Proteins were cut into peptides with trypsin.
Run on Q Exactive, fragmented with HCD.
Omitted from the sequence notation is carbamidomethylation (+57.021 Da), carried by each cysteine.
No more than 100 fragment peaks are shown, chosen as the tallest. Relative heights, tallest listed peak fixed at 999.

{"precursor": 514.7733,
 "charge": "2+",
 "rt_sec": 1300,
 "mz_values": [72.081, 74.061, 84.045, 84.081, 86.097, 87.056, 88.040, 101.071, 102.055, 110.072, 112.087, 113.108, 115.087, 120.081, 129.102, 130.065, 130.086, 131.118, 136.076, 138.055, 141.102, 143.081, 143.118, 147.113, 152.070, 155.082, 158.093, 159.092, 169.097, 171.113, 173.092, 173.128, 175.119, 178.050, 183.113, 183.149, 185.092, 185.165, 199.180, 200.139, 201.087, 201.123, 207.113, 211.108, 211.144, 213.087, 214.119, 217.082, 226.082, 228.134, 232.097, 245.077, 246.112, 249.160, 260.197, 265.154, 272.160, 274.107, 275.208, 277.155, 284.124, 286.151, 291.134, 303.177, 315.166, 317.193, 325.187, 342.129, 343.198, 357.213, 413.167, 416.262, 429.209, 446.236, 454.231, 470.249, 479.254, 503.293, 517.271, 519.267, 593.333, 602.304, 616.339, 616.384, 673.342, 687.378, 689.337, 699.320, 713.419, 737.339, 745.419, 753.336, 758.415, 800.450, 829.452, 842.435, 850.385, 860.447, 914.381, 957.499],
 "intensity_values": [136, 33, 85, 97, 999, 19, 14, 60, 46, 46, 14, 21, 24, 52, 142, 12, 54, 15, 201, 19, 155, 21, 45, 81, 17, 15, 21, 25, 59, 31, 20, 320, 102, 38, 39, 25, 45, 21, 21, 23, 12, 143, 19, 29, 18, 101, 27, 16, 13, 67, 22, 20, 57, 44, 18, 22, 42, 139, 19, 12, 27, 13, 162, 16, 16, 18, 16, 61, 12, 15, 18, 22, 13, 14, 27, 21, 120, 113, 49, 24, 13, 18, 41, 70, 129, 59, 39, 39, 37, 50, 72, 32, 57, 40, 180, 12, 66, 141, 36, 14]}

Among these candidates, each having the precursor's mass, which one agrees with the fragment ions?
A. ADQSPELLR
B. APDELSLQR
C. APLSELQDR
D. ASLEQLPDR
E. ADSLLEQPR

Option B: APDELSLQR. b and y ions matched to peaks: 3 for A, 12 for B, 5 for C, 4 for D and 4 for E.

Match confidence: 0.99
Explained peaks: y1 175.12, y2 303.18, y3 416.26, y4 503.29, y5 616.38, y6 745.42, y7 860.45, y8 957.50, y8(2+) 479.25, b2 169.10, b3 284.12, b4 413.17, y1-NH3 158.09, y2-NH3 286.15, y7-H2O 842.44, y8-H2O(2+) 470.25, a2 141.10, internal-PDE 342.13, immonium E-H2O 84.05, immonium L/I 86.10, immonium D 88.04, immonium Q 101.07, immonium E 102.06, immonium R-NH3 112.09
Probable co-eluting peptide: TVAAAVAEAAR [z=2] - b2 201.12, b3 272.16, y3 317.19, b4 343.20, y4 446.24, y5 517.27, y6 616.34, y7 687.38, y8 758.42, y9 829.45